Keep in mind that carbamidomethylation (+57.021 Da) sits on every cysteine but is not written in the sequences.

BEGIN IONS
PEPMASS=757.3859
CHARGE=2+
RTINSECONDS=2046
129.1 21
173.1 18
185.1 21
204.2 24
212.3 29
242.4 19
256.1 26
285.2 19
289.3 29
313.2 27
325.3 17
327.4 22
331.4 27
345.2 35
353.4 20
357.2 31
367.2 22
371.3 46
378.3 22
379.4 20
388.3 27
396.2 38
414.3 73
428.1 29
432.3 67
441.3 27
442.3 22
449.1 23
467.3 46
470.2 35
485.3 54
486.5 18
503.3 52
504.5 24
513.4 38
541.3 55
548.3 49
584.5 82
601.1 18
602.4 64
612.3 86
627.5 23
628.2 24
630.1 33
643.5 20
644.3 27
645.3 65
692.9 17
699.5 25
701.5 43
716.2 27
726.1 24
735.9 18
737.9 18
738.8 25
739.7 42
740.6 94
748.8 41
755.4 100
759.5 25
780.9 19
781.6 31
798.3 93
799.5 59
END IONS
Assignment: ASATTAVNPGPDGK(+43.01)GK 0.90
Elemental formula: C62H104N20O24; Intensity explained: 27%; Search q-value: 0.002; Stretches of unproven order: A1-T4, T5-A6, P11-D12, G13-K14, G15-K16
Fragment assignments:
129.1  y1-H2O
204.2  y2
313.2  b4-H2O
331.4  b4
414.3  b5-H2O or y4-H2O
432.3  y4
503.3  b6
602.4  b7
644.3  y6
701.5  y7
748.8  parent-H2O²⁺
798.3  y8
799.5  y8 isotope

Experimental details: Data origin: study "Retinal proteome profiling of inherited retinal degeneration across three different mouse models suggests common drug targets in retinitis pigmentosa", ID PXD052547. Derived from Mus musculus. Sample conditions: material: retina; genotype: RhoP23H/WT heterozygous; health: retinitis pigmentosa model (autosomal dominant). The protein sample was treated with trypsin for digestion. Instrument used: Orbitrap Fusion Lumos. Fragmentation used: HCD. The fragment scans are low resolution (about ±0.5 m/z).